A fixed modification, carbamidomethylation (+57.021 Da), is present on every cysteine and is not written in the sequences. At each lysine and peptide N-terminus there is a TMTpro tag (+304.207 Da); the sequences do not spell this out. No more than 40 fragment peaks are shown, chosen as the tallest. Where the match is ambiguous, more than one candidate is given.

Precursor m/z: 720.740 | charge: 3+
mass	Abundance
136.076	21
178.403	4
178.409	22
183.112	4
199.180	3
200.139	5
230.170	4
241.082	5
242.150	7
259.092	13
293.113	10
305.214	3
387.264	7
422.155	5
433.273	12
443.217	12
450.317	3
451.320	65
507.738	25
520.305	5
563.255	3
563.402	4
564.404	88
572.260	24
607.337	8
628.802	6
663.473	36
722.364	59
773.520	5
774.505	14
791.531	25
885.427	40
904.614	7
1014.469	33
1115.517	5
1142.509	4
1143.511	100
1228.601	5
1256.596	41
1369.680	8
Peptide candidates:
#1 QSSDYEELIQVLK (0.99)
Chemical formula: C84[13C]14H160N18[15N]4O31
Explained intensity: 83%
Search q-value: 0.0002
Taxon: Homo sapiens
Precursor neutral mass: 2159.198 Da
Fragment matches: 451.320 = y1 | 564.404 = y2 | 663.473 = y3 | 791.531 = y4 | 904.614 = y5 | 433.273 = b1 | 520.305 = b2 | 607.337 = b3 | 722.364 = b4 | 885.427 = b5 | 1014.469 = b6 | 1143.511 = b7 | 1256.596 = b8 | 1369.680 = b9 | 773.520 = y4-H2O | 774.505 = y4-NH3 | 1115.517 = a7 | 1228.601 = a8 | 241.082 = int EE-H2O | 242.150 = int IQ | 259.092 = int EE | 293.113 = int YE | 422.155 = int YEE | 136.076 = imm. Y | 305.214 = tag ion

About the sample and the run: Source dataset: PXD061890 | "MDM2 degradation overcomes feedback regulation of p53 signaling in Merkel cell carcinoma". The specimen is from Homo sapiens. The protein sample was treated with trypsin for digestion. Instrument: Orbitrap Fusion Lumos (fragmentation by HCD).